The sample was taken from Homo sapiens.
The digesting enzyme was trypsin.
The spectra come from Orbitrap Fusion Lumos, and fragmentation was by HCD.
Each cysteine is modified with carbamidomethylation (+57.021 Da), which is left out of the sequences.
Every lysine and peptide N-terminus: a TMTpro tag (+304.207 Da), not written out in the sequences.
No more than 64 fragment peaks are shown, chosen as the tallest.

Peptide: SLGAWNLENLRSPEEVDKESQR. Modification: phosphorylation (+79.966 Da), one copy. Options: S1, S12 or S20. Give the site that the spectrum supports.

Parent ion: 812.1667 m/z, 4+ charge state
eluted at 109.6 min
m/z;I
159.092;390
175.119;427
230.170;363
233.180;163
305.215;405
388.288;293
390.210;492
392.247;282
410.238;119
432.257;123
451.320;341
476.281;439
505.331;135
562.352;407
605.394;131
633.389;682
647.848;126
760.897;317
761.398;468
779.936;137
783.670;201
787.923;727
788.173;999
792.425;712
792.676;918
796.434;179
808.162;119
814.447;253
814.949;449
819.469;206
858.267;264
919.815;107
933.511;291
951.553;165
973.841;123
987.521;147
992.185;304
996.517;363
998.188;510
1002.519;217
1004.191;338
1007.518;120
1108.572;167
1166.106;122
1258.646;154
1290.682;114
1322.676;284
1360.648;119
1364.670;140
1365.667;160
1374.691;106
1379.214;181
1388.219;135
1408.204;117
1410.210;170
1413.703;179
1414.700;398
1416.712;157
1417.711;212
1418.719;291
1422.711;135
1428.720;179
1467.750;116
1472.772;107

Agreement with y3 at 390.210, y5++ at 476.281 and y10++ at 760.897 is found for S12 but not for S20. There is a fit between b3 at 562.352, b4 at 633.389 and b6 at 933.511 and S12, and none between b3 at 562.352, b4 at 633.389 and b6 at 933.511 and S1. The modification is placed on S12, which gives SLGAWNLENLRS[+79.9663]PEEVDKESQR.

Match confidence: 0.99
Identified fragments: 159.092 [imm. W]; 175.119 [y1]; 305.215 [cleaved tag]; 390.210 [y3]; 392.247 [b1]; 476.281 [y5++]; 505.331 [b2]; 562.352 [b3]; 605.394 [a4]; 633.389 [b4]; 647.848 [y8++]; 760.897 [y10++]; 761.398 [y10++ iso1]; 779.936 [b11++]; 814.447 [b12-H3PO4++]; 814.949 [b12-H3PO4++ iso1]; 819.469 [b5]; 933.511 [b6]; 951.553 [y5]; 1428.720 [b19++]